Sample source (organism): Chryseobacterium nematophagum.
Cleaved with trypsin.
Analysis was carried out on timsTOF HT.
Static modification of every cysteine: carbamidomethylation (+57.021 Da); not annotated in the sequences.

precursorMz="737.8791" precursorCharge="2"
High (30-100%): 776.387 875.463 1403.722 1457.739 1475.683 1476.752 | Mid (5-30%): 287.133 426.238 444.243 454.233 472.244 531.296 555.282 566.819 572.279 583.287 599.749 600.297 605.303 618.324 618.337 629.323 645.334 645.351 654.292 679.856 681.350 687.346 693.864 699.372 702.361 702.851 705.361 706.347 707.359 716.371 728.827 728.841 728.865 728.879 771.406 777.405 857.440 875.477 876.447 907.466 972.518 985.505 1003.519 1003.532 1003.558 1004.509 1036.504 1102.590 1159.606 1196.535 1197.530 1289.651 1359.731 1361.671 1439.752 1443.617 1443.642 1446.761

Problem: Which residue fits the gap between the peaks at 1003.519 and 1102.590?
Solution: The residue mass of valine (V) is 99.068, which matches the gap of 99.071.

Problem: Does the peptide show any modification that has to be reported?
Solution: Nope.

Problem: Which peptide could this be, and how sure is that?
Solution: LSDGVQVASANTGQK
Est. probability: 99%

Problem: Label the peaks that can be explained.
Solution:
y8: 776.39
y9: 875.46
y10: 1003.52
b7: 699.37
y7: 705.36
y6: 618.32
b7-H2O: 681.35
y12: 1159.61
y14: 1361.67
y10-H2O: 985.51
b6: 600.30
y11: 1102.59
b9: 857.44
b5: 472.24
y7-H2O: 687.35
b5-H2O: 454.23
precursor-H2O++: 728.88